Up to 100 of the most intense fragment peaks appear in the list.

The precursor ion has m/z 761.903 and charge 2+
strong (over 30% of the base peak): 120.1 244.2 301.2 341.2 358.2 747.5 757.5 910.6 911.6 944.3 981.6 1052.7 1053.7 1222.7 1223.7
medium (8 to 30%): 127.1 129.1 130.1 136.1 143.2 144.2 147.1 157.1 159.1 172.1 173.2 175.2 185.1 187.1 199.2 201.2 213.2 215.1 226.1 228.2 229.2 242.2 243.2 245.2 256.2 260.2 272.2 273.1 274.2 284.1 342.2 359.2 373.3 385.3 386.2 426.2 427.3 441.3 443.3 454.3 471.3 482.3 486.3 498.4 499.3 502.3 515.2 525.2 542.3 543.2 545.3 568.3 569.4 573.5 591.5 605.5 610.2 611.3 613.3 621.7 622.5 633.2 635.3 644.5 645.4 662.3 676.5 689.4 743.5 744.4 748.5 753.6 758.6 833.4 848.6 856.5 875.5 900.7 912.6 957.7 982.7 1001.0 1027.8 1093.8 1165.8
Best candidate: [Carbamidomethyl]-NEGIAAYAAAVLFR
Est. probability: 0.80
Close rivals: NE[Carbamidomethyl]GIAAYAAAVLFR (0.05)
Source protein: Beta-catenin (A0A913WY16)
Location: 634-647
Precursor neutral mass: 1521.791 Da
Identified fragments (top candidate):
  175.2 y1 +R
  605.5 y5
  676.5 y6 +A
  747.5 y7 +A
  910.6 y8 +Y
  981.6 y9 +A
  1052.7 y10 +A
  1165.8 y11 +I
  1222.7 y12 +G
  172.1 b1 +[Carbamidomethyl]-N
  301.2 b2 +E
  358.2 b3 +G
  471.3 b4 +I
  542.3 b5 +A
  613.3 b6 +A
  284.1 b2-NH3
  341.2 b3-NH3
  454.3 b4-NH3
  525.2 b5-NH3
  273.1 a2
  443.3 a4
  120.1 imm(F)
  136.1 imm(Y)
  359.2 b3 iso1
  748.5 y7 iso1
  911.6 y8 iso1
  982.7 y9 iso1
  1053.7 y10 iso1
  1223.7 y12 iso1

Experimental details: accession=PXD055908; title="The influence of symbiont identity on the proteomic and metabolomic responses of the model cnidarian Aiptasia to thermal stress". This sample is of Exaiptasia diaphana origin. The digesting enzyme was trypsin. Recorded with HCD fragmentation (instrument: Orbitrap Fusion Lumos). The fragment scans are low resolution (about ±0.5 m/z).